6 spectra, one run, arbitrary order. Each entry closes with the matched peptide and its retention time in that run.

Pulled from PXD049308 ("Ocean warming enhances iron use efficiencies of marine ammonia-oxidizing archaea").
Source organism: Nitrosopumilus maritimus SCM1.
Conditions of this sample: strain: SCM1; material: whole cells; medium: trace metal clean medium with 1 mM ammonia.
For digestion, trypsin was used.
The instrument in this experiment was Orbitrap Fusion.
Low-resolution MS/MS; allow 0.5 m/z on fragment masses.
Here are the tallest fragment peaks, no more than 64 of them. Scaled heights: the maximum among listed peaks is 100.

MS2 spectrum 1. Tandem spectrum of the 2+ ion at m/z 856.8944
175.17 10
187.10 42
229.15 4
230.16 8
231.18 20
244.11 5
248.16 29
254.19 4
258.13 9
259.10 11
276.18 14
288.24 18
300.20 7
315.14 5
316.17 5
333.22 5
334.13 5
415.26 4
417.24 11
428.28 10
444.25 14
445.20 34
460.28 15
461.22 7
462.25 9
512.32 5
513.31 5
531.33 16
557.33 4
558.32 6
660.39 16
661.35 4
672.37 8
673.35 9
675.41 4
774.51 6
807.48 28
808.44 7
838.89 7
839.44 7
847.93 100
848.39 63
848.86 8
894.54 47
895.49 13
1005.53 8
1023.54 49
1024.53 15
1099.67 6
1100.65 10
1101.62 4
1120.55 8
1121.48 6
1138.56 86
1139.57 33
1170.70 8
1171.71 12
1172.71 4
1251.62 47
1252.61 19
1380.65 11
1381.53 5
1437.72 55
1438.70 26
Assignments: {"y1": 175.17, "a2": 248.16, "b2-H2O": 258.13, "b2-NH3": 259.10, "b2": 276.18, "y2": 288.24, "b3-H2O": 315.14, "b3-NH3": 316.17, "b3": 333.22, "y3": 417.24, "b4-H2O": 444.25, "b4-NH3": 445.20, "b4": 462.25, "y8²⁺": 512.32, "y4-H2O": 513.31, "y4": 531.33, "b5-H2O": 557.33, "b5-NH3": 558.32, "y5": 660.39, "y5 13C": 661.35, "b6-H2O": 672.37, "b6-NH3": 673.35, "y6": 807.48, "y6 13C": 808.44, "p-H2O²⁺": 847.93, "y7": 894.54, "y7 13C": 895.49, "y8-H2O": 1005.53, "y8": 1023.54, "y8 13C": 1024.53, "y9-H2O": 1120.55, "y9": 1138.56, "y9 13C": 1139.57, "y10": 1251.62, "y10 13C": 1252.61, "y11": 1380.65, "y11 13C": 1381.53, "y12": 1437.72, "y12 13C": 1438.70}
Best candidate: QFGELDESFENELR
ID confidence: very high
Not ruled out: none in contention
Eluted at 35.6 min

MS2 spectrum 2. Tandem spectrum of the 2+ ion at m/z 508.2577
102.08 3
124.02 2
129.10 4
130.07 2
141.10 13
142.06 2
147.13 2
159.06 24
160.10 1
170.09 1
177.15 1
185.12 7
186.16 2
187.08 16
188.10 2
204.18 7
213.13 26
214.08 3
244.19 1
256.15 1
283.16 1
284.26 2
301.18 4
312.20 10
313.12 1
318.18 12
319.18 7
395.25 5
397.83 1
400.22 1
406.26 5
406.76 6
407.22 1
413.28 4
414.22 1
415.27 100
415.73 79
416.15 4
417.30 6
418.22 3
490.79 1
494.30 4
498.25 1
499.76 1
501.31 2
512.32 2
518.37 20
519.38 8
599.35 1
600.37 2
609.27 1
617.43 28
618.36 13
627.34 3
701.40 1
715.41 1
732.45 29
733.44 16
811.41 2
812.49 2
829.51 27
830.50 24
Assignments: {"y1-H2O": 129.10, "a2": 159.06, "b2": 187.08, "y2": 204.18, "b3": 284.26, "y3-NH3": 301.18, "y3": 318.18, "y8-H2O²⁺": 406.26, "y8²⁺": 415.27, "y4": 417.30, "y5-NH3": 501.31, "y5": 518.37, "y5 13C": 519.38, "y6": 617.43, "y6 13C": 618.36, "y7": 732.45, "y7 13C": 733.44, "y8": 829.51}
Best candidate: GEPDVTVNGK
ID confidence: very high
Not ruled out: none in contention
Eluted at 7.0 min

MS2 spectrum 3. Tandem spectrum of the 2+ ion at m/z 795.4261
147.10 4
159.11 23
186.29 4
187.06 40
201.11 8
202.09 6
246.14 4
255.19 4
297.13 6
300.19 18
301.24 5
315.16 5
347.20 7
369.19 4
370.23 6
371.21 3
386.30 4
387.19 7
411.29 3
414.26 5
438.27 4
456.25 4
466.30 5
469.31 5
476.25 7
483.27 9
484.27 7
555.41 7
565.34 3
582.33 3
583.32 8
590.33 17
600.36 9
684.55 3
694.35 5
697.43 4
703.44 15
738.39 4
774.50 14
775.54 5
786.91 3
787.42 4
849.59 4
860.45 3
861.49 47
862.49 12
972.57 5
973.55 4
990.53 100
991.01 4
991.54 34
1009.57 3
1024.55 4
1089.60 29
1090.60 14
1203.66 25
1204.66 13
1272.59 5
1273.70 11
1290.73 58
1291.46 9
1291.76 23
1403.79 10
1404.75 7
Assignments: {"y1": 147.10, "a2": 159.11, "b2": 187.06, "b3": 300.19, "y3": 347.20, "b4-H2O": 369.19, "b4-NH3": 370.23, "b4": 387.19, "y4": 476.25, "b5-H2O": 483.27, "b6-H2O": 582.33, "b6-NH3": 583.32, "y5": 590.33, "b6": 600.36, "y6": 703.44, "y7": 774.50, "y7 13C": 775.54, "y8": 861.49, "y8 13C": 862.49, "y9": 990.53, "y10": 1089.60, "y10 13C": 1090.60, "y11": 1203.66, "y11 13C": 1204.66, "y12-H2O": 1272.59, "y12-NH3": 1273.70, "y12": 1290.73, "y13": 1403.79, "y13 13C": 1404.75}
Best candidate: SVISNVESALNESLK
ID confidence: very high
Not ruled out: none in contention
Eluted at 48.6 min

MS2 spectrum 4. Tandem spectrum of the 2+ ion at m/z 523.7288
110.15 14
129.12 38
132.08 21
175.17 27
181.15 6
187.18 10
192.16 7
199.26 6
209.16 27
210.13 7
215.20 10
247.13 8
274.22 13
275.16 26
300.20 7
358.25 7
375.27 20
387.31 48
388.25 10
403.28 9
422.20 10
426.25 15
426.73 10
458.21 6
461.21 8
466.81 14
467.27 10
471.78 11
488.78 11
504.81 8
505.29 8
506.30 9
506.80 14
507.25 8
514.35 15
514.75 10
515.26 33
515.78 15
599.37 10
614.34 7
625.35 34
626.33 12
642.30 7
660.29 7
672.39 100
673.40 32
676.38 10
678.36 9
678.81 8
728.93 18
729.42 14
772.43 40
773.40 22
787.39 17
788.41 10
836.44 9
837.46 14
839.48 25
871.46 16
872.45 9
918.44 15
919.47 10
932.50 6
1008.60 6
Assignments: {"H immonium": 110.15, "y1": 175.17, "a2": 247.13, "b2": 275.16, "y3": 387.31, "y3 13C": 388.25, "b3": 422.20, "y7²⁺": 466.81, "b4-H2O": 505.29, "y4-H2O or b4-NH3": 506.30, "p-H2O²⁺": 514.75, "y5": 625.35, "y5 13C": 626.33, "b5-H2O": 642.30, "b5": 660.29, "y6": 772.43, "y6 13C": 773.40, "y7": 932.50}
Best candidate: NC(cam)FTHPDR
ID confidence: very high
Not ruled out: none in contention
Eluted at 5.5 min

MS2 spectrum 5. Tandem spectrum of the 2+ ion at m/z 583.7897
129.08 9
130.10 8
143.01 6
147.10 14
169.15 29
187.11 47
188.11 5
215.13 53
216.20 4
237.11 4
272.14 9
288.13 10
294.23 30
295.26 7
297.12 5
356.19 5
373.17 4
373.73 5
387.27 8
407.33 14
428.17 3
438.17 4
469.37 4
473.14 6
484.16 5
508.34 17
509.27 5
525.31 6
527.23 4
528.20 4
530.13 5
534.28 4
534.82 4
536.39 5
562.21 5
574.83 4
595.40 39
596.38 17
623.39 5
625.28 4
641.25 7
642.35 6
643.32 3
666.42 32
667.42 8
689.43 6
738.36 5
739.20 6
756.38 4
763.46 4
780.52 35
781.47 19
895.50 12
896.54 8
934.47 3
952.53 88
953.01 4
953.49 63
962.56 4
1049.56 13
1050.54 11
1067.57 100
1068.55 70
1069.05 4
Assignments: {"y1-H2O": 129.08, "y1": 147.10, "a2": 187.11, "b2": 215.13, "b3": 272.14, "y2": 294.23, "b4": 387.27, "y3": 407.33, "b5-NH3": 484.16, "y4": 508.34, "y4 13C": 509.27, "y10²⁺": 534.28, "p-H2O²⁺": 574.83, "y5": 595.40, "y5 13C": 596.38, "b7-H2O": 641.25, "y6": 666.42, "y6 13C": 667.42, "y7-NH3": 763.46, "y7": 780.52, "y7 13C": 781.47, "y8": 895.50, "y8 13C": 896.54, "y9-H2O": 934.47, "y9": 952.53, "y10-H2O": 1049.56, "y10": 1067.57, "y10 13C": 1068.55}
Best candidate: VDGDNASTIFK
ID confidence: very high
Not ruled out: none in contention
Eluted at 16.8 min

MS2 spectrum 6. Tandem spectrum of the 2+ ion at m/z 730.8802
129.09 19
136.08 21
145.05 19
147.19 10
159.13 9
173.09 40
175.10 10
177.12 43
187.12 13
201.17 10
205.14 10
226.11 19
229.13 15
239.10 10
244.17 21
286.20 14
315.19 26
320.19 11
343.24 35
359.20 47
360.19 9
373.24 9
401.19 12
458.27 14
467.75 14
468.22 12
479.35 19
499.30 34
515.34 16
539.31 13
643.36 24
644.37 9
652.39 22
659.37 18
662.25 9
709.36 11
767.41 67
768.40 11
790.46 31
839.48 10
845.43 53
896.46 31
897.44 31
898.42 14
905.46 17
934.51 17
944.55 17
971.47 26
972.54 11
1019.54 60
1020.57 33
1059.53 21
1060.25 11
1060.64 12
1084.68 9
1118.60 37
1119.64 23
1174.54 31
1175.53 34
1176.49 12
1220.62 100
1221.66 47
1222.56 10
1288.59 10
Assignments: {"a2": 159.13, "y1": 175.10, "b2": 187.12, "b3-H2O": 226.11, "b3": 244.17, "a4": 315.19, "b4": 343.24, "y3": 359.20, "y3 13C": 360.19, "y4": 458.27, "y5": 515.34, "b6-NH3": 539.31, "y7": 643.36, "y7 13C": 644.37, "y8": 790.46, "y9": 905.46, "y10": 1019.54, "y10 13C": 1020.57, "b12-H2O": 1084.68, "y11": 1118.60, "y11 13C": 1119.64}
Best candidate: VSGVVNDFGAGVPSR
ID confidence: very high
Not ruled out: none in contention
Eluted at 21.8 min